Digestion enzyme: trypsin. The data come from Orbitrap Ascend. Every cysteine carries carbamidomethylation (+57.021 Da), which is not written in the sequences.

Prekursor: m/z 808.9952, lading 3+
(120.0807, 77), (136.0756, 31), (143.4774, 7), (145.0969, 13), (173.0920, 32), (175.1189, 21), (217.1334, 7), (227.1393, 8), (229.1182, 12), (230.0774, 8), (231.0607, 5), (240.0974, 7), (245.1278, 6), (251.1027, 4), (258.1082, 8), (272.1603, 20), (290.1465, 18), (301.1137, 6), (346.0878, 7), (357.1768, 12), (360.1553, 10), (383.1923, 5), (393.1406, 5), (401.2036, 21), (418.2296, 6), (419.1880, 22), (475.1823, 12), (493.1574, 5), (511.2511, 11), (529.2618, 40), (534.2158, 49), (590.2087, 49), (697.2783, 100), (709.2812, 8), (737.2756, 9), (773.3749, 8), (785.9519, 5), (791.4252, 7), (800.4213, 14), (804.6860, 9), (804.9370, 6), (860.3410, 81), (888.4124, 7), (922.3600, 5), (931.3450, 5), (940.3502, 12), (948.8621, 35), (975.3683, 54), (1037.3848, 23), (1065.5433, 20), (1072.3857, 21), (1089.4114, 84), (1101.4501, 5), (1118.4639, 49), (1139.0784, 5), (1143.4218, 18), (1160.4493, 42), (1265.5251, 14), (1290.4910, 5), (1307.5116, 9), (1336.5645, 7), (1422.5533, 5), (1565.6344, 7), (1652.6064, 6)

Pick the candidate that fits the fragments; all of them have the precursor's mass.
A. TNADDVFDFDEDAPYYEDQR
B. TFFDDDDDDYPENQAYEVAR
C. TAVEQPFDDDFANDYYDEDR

C.

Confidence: high
Peak annotations:
- y1, 175.1189
- y2, 290.1465
- y3, 419.1880
- y4, 534.2158
- y5, 697.2783
- y6, 860.3410
- y7, 975.3683
- y8, 1089.4114
- y9, 1160.4493
- y10, 1307.5116
- y11, 1422.5533
- y13, 1652.6064
- y15 2+, 948.8621
- b2, 173.0920
- b3, 272.1603
- b4, 401.2036
- b5, 529.2618
- b7, 773.3749
- b8, 888.4124
- b10, 1118.4639
- b11, 1265.5251
- b12, 1336.5645
- b14, 1565.6344
- y8-NH3, 1072.3857
- y9-NH3, 1143.4218
- y10-NH3, 1290.4910
- y15-NH3 2+, 940.3502
- b4-H2O, 383.1923
- b5-H2O, 511.2511
- a2, 145.0969
- internal PF-CO, 217.1334
- internal VE, 229.1182
- internal ND, 230.0774
- internal DD, 231.0607
- internal EQ-H2O, 240.0974
- internal PF, 245.1278
- internal EQ, 258.1082
- internal AND, 301.1137
- internal DDD, 346.0878
- internal VEQ, 357.1768
- internal PFD, 360.1553
- internal NDY, 393.1406
- internal PFDD, 475.1823
- internal FDDD, 493.1574
- internal PFDDD, 590.2087
- internal PFDDDF, 737.2756
- imm F, 120.0807
- imm Y, 136.0756